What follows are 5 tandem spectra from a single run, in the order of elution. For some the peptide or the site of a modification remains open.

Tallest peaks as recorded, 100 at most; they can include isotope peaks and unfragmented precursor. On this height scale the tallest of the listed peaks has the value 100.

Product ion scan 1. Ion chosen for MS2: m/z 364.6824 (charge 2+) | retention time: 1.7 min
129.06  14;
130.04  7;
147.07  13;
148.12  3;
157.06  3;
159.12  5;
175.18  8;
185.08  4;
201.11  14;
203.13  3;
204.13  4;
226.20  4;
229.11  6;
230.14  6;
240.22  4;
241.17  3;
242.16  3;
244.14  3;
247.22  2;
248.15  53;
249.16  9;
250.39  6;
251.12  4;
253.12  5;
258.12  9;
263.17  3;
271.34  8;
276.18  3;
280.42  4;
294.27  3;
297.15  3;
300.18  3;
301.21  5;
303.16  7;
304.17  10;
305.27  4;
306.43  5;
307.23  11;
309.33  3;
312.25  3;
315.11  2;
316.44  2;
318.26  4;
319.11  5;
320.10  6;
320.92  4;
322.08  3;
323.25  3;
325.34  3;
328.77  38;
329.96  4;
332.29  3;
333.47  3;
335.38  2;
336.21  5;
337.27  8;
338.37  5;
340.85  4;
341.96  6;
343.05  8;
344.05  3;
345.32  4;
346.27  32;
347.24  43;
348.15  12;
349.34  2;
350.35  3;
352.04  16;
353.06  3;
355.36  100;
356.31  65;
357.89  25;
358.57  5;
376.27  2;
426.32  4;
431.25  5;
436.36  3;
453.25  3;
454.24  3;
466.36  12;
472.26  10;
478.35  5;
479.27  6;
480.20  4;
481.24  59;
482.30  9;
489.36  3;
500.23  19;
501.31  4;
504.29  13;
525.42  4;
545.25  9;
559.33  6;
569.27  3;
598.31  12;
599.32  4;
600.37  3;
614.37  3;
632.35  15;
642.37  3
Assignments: none made
Sequence: unknown

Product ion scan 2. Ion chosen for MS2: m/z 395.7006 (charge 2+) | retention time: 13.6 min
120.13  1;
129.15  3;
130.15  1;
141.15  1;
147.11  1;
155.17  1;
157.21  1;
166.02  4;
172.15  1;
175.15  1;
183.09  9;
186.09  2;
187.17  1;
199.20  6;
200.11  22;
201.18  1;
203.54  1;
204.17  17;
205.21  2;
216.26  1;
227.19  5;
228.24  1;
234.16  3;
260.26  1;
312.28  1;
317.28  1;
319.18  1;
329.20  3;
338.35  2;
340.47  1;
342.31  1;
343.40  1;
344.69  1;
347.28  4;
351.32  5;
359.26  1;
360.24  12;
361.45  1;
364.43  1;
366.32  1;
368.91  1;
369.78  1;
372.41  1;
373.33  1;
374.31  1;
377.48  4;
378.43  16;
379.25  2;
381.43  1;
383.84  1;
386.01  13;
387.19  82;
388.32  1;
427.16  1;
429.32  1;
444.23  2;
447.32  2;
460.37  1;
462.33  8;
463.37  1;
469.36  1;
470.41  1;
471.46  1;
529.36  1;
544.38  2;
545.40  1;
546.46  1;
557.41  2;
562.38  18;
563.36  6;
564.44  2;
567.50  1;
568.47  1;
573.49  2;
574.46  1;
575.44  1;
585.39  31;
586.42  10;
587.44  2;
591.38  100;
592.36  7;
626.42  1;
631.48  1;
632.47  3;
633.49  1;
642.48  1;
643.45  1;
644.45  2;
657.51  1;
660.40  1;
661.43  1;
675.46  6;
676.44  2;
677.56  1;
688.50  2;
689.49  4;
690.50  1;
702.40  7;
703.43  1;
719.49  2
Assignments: [(234.16, "y2 +SK"), (347.28, "y3 +L"), (462.33, "y4 +D"), (591.38, "y5 +E"), (360.24, "y6 2+ +Q"), (200.11, "b2 +AQ"), (329.20, "b3 +E"), (444.23, "b4 +D"), (557.41, "b5 +L"), (129.15, "y1-H2O"), (702.40, "y6-NH3"), (183.09, "b2-NH3"), (387.19, "prec-H2O 2+"), (463.37, "y4 M+1"), (592.36, "y5 M+1"), (703.43, "y6-NH3 M+1")]
Sequence: AQEDLSK
Conf.: fairly high, 90%
PTMs: none
Precursor mass error: -0.3 ppm
Share of listed intensity explained: 55%

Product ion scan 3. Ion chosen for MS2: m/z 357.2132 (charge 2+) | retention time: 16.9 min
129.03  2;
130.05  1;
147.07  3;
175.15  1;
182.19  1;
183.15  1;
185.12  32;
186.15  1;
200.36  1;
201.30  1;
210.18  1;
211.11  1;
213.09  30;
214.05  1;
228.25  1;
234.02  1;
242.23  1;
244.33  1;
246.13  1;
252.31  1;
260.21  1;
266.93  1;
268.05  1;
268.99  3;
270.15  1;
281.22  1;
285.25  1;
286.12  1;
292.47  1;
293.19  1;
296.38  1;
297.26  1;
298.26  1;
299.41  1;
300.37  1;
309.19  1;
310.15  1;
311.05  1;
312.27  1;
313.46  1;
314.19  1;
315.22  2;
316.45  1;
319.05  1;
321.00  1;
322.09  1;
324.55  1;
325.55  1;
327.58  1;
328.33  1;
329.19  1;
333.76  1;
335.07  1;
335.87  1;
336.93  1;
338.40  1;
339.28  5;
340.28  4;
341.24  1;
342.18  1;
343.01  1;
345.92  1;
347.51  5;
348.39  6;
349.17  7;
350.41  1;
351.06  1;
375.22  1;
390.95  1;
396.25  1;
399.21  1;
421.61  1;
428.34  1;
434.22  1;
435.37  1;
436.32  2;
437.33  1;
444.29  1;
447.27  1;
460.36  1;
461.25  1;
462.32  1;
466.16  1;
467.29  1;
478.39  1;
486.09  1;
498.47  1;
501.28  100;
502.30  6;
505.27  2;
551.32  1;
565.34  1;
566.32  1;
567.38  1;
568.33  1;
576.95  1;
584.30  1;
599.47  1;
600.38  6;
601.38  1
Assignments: [(147.07, "y1 +K"), (315.22, "y3 +PA"), (501.28, "y5 +GE"), (600.38, "y6 +V"), (213.09, "b2 +LV"), (185.12, "a2"), (348.39, "prec-H2O 2+"), (502.30, "y5 M+1"), (601.38, "y6 M+1")]
Sequence: LVGEPAK
Conf.: medium, 65%

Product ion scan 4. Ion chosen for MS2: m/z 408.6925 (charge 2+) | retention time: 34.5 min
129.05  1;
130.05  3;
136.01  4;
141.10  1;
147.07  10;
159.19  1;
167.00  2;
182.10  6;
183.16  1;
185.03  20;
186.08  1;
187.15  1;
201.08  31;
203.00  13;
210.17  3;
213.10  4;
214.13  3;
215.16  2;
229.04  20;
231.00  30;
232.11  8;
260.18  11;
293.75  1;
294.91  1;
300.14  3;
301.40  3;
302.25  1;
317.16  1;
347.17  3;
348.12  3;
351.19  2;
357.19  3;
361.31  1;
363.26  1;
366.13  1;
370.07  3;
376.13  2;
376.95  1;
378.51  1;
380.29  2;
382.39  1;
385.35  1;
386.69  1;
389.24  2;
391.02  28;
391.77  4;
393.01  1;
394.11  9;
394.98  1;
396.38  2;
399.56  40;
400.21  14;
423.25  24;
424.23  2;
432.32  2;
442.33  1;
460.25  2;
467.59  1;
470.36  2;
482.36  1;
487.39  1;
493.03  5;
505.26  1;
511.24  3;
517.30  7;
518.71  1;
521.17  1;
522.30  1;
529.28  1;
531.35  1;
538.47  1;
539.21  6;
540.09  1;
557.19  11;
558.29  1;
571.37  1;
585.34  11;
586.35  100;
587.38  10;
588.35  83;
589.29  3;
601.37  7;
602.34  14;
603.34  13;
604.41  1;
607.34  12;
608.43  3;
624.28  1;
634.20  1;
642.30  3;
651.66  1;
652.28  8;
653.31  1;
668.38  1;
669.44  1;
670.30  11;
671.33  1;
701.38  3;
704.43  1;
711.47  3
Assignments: none made
Sequence: no confident match

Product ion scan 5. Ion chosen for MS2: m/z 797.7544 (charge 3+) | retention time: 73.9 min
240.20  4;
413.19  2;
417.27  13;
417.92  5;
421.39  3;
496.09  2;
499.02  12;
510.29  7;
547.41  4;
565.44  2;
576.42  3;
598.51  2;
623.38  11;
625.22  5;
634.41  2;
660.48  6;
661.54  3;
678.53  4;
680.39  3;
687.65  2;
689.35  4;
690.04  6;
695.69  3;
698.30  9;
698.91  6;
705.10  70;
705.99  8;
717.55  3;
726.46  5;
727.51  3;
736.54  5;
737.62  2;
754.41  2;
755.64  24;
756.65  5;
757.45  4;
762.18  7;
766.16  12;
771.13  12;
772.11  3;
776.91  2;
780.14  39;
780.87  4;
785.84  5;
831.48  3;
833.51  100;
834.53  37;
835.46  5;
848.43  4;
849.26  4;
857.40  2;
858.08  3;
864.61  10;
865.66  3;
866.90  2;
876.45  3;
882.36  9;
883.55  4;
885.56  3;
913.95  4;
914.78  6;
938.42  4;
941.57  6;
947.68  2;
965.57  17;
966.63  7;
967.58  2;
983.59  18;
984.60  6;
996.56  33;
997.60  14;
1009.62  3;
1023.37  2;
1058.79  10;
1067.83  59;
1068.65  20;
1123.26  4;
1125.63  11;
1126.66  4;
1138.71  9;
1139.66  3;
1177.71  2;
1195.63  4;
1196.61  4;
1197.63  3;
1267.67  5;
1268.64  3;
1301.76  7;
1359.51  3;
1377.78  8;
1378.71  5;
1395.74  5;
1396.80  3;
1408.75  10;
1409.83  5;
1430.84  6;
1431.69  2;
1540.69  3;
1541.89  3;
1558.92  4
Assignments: [(780.14, "y6"), (996.56, "y8 +DT"), (499.02, "y8 2+"), (1196.61, "y10 +LS"), (1408.75, "y12 +VL"), (705.10, "y12 2+"), (771.13, "b7"), (1195.63, "b11"), (1395.74, "b13 +LS"), (698.30, "b13 2+"), (965.57, "b9-H2O"), (1377.78, "b13-H2O"), (772.11, "b7 M+1"), (966.63, "b9-H2O M+1"), (997.60, "y8 M+1"), (1197.63, "y10 M+1"), (1396.80, "b13 M+1"), (1409.83, "y12 M+1")]
Sequence: QVQARMGPDVLLSDTNYRLSK
Conf.: medium, 80%

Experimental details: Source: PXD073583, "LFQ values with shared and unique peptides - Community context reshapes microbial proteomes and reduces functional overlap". Cell pellets sonicated, proteins separated by SDS-PAGE with in-gel digestion, or S-Trap plus basic pH reversed-phase fractionation for pairwise pellets; supernatants enriched with StrataClean beads then gel. C18 nanoLC, CID data-dependent MS/MS on LTQ Orbitrap, Velos Pro or Elite. The sample: medium: YCFA medium. enzyme=trypsin. Note that fragmentation was by CID. Low-resolution MS/MS; allow 0.5 m/z on fragment masses.